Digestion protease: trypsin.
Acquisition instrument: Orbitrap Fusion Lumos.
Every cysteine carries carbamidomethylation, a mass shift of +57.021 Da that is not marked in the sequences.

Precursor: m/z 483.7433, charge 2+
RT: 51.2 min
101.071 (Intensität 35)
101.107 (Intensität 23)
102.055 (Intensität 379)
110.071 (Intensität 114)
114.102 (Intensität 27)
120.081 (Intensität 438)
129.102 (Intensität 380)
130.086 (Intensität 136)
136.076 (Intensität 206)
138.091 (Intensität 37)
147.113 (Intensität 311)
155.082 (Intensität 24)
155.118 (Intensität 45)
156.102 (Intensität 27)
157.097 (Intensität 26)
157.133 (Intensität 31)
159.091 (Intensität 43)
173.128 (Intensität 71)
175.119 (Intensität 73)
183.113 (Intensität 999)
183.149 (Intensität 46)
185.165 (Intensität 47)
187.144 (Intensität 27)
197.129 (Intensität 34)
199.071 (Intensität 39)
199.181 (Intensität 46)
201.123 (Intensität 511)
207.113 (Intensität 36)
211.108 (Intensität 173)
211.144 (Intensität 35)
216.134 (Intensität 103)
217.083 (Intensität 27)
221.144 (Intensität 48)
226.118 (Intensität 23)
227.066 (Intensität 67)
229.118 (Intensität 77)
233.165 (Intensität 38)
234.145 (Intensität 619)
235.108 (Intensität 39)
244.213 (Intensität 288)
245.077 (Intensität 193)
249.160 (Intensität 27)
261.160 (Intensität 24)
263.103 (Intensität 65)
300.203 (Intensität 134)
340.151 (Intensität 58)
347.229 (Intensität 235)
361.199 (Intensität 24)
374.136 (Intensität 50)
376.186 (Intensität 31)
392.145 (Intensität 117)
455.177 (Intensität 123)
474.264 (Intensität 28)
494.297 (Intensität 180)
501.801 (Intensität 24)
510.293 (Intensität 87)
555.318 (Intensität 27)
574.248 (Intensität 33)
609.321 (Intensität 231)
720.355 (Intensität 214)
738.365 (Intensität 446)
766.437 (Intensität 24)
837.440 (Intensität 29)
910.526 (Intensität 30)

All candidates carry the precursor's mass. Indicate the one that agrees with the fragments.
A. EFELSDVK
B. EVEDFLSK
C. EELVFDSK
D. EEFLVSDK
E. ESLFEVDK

Choice B, EVEDFLSK. Per candidate, the matched b and y ions number 2 for A, 8 for B, 3 for C, 2 for D and 3 for E.

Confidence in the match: 99%
Interpreted peaks:
immonium K 101.107
a1 102.055
immonium F 120.081
y1-18 129.102
y1-17 130.086
y1 147.113
a2 201.123
b2-18 211.108
y2-18 216.134
internal ED-28 217.083
internal ED-18 227.066
b2 229.118
internal FL-28 233.165
y2 234.145
internal DF-28 235.108
internal ED 245.077
internal FL 261.160
internal DF 263.103
b3-18 340.151
y3 347.229
internal EDF-18 374.136
internal DFL 376.186
internal EDF 392.145
b4-18 455.177
y4 494.297
y5 609.321
y6-18 720.355
y6 738.365
y7 837.440